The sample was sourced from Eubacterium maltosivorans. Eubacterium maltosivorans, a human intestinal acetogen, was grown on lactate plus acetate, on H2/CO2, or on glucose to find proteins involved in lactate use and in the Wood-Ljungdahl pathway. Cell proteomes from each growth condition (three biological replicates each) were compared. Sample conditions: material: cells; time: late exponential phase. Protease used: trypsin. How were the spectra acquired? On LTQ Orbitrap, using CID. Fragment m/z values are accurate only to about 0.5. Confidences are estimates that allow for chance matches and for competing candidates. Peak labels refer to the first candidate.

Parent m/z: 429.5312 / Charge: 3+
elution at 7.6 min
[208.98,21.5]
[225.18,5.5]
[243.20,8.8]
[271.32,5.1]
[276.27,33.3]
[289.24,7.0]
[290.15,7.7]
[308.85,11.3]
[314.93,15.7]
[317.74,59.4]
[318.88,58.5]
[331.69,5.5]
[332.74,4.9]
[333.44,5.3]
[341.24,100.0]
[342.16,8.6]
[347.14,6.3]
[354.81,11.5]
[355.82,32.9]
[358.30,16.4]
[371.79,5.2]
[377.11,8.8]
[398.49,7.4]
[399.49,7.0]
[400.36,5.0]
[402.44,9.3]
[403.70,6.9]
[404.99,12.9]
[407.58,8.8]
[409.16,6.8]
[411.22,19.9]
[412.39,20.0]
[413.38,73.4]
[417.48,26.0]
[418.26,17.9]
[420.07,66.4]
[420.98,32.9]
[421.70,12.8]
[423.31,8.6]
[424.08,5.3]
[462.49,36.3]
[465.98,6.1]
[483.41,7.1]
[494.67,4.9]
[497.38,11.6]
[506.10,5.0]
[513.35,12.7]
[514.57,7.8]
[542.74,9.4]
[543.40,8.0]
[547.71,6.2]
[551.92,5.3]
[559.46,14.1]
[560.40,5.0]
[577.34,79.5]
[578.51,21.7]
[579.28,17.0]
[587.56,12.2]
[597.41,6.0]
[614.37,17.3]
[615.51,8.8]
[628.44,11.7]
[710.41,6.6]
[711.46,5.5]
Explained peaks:
  276.27 y2+ +TR
  462.49 y4+ +GE
  577.34 y5+ +D
  289.24 y5++
  354.81 y6++ +M
  483.41 y8++ +QE
  551.92 y9++ +H
  587.56 y10++ +A
  710.41 b6+
  355.82 b6++
  413.38 b7++ +D
  497.38 b9-H2O++
  578.51 y5+ 13C
Shortlist:
- LAHQEMDGETR (confidence 99%)
Modified residues: none | Calculated monoisotopic mass: 1285.5721 Da | Precursor mass error: -0.3 ppm | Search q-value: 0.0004 | Protein match: tryptophan synthase (CPZ25_019830, A0A4P9CFC6) | Order not fixed by the main ion series: Q4-E5, G8-E9, T10-R11